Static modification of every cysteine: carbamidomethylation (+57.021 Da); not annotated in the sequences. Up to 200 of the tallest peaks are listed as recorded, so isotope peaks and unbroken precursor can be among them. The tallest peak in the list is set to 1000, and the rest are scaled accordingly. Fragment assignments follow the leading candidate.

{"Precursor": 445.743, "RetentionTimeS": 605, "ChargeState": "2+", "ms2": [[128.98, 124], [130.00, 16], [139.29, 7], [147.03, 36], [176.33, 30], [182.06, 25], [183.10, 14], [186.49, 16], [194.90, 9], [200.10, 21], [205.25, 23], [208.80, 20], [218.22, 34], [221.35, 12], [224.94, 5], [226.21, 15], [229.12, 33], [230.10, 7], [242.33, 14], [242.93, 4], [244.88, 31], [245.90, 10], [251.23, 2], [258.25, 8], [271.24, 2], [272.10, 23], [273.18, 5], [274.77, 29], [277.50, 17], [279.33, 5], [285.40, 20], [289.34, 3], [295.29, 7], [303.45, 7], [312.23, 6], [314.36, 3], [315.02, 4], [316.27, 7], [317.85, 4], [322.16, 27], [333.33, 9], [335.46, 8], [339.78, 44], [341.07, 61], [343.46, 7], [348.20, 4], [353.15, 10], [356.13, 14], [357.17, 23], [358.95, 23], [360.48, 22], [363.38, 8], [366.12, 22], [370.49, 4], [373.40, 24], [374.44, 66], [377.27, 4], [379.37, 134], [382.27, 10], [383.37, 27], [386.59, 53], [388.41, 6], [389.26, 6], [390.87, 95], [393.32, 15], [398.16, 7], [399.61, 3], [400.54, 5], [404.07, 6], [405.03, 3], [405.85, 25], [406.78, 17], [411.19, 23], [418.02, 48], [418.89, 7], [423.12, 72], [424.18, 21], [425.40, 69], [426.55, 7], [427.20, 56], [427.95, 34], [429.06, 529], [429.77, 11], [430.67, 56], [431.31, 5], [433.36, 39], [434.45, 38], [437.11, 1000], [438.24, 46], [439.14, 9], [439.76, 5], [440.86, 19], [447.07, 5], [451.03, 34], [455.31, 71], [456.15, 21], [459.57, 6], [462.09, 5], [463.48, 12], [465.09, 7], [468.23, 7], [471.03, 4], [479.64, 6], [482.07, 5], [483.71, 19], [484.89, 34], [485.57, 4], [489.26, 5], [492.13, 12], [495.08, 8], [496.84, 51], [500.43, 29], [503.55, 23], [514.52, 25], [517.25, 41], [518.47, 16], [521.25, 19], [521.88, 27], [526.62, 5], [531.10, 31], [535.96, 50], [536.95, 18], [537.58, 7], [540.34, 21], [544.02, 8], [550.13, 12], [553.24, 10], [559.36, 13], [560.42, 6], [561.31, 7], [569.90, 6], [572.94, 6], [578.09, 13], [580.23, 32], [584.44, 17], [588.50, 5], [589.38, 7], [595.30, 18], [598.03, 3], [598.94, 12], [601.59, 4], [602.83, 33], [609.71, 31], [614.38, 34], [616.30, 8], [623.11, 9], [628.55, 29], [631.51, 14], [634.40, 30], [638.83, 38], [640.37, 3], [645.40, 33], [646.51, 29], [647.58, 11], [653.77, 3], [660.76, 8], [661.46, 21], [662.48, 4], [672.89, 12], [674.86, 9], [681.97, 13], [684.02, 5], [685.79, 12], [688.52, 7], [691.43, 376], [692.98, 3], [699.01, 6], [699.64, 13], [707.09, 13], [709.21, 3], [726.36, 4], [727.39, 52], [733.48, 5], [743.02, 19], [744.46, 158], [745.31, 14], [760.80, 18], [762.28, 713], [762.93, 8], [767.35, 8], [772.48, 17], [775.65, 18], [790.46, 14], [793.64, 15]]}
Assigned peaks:
128.98	y1-H2O
200.10	b2
374.44	y3
437.11	p-H2O++
517.25	b5
614.38	b6-NH3
634.40	y5
691.43	y6
727.39	b7-NH3
744.46	b7
745.31	b7 isotope
762.28	y7
Candidate: KAGMENLK
Confidence: firm, 99%
PTMs: none
Backbone bonds with an ion: 5 of 7
Source protein: Phosphoserine aminotransferase (serC, A0A1F2PKG2)
Residues: 319-326
Order taken from the database: M4-E5, N6-L7

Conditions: Species in the dataset: Acetobacterium wieringae and Anaerotignum neopropionicum DSM 3847. Conditions of this sample: strain: Acetobacterium wieringae strain JM + Anaerotignum neopropionicum DSM 3847; material: cell pellet; treatment: carbon monoxide with 20 mM acetate; medium: basal medium with 1 mM formate, 0.1 g/L yeast extract, 20 mM acetate, CO/N2/CO2 (50:30:20) headspace; time: day 4; extract: SDS lysate, in-gel trypsin digest; fraction: gel slice 2. Proteins were proteolysed with trypsin. Data were collected with CID fragmentation on LTQ Orbitrap. Fragment masses are of low resolution, good to about 0.5 m/z.